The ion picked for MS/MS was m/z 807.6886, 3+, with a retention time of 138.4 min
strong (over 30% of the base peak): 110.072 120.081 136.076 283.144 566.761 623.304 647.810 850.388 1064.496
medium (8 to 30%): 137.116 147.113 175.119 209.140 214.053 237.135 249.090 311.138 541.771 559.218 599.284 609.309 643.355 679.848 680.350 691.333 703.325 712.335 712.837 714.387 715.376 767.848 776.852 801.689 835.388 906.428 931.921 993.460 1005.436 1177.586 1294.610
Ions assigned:
175.119: y1+
643.355: y7+
714.387: y8+
541.771: y12++
599.284: y13++
1294.610: y14+
647.810: y14++
712.335: y15++
776.852: y16++
850.388: y17++
931.921: y18++
1005.436: y19++
311.138: b2+
559.218: b4+
703.325: y15-H2O++
767.848: y16-H2O++
283.144: a2+
801.689: prec-H2O+++
249.090: internal TM(ox)
110.072: Imm-H
120.081: Imm-F
136.076: Imm-Y
712.837: y15++ M+1
Top hit: FYTM(ox)YFEEPDSSGHAGGPVSAR
Confidence: 99%
Chemical formula: C107H149N27O36S
Mass error: +2.5 ppm
Share of listed intensity explained: 62%
Source protein: Ectonucleotide pyrophosphatase/phosphodiesterase family member 3 (ENPP3, O14638)
Location: 316-337
Neutral mass: 2420.044 Da
Order not shown by the fragments: F1-Y2, S11-H14, G16-A21

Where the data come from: The specimen is from Homo sapiens. Sample details: material: prostate tissue (FFPE); method: Super-SILAC spike-in, Q Exactive; extract: whole cell protein extract, FASP, SAX fractionated. Peptides were generated by digestion with trypsin. Fragmented by HCD.